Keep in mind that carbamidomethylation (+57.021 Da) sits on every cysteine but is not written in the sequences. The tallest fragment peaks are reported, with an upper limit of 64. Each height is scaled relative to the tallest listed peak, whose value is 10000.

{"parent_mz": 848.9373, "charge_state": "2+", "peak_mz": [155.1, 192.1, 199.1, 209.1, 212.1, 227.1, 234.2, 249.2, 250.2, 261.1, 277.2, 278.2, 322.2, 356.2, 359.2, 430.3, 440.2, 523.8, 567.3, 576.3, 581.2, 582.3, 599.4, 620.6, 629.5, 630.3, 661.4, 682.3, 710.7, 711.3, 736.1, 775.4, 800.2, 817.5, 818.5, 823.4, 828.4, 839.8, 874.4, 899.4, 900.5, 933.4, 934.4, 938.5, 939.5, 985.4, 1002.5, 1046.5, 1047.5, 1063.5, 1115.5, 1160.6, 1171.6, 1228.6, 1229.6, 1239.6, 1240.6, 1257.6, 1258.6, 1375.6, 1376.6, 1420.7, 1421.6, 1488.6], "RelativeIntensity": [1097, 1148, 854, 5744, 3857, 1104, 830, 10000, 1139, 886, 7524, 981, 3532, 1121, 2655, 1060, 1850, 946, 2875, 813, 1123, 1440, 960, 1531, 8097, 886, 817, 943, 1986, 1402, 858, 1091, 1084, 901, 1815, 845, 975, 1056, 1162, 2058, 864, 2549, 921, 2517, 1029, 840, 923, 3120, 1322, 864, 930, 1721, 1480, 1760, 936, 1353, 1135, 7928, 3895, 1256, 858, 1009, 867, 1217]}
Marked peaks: y1 at 155.1, y2 at 212.1, a2 at 249.2, b2 at 277.2, y3 at 359.2, y4 at 430.3, b3 at 440.2, y9^2 at 523.8, y5 at 567.3, y11^2 at 629.5, y6 at 682.3, y7 at 818.5, p-H2O^2 at 839.8, y8 at 933.4, y8 13C at 934.4, y9 at 1046.5, y9 13C at 1047.5, y10 at 1160.6, y11-H2O or a10 at 1239.6, y11 at 1257.6, y11 13C at 1258.6, y12 at 1420.7, y12 13C at 1421.6
Proposed sequence: YLYPNIDK(+8.01)DHAFGK(+8.01) [0.99]
Modifications: a heavy SILAC label on K8 and a heavy SILAC label on K14 | Mass error: +0.5 ppm | Explained intensity: 56% | Cleavages seen: 12 of 13 | Source protein: Signal transducer and activator of transcription 1-alpha/beta (STAT1, P42224) | Position in protein: 666-679 | Organism: Homo sapiens | Observed mass: 1695.860 Da | Order taken from the database: Y1-L2

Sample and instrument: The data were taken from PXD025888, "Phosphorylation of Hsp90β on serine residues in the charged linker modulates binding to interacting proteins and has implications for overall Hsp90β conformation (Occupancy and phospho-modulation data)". Sample source (organism): Homo sapiens. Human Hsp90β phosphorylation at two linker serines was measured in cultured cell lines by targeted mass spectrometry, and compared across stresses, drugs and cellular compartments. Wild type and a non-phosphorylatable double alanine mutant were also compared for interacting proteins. Which instrument? Orbitrap Fusion. Low-resolution MS/MS; allow 0.5 m/z on fragment masses.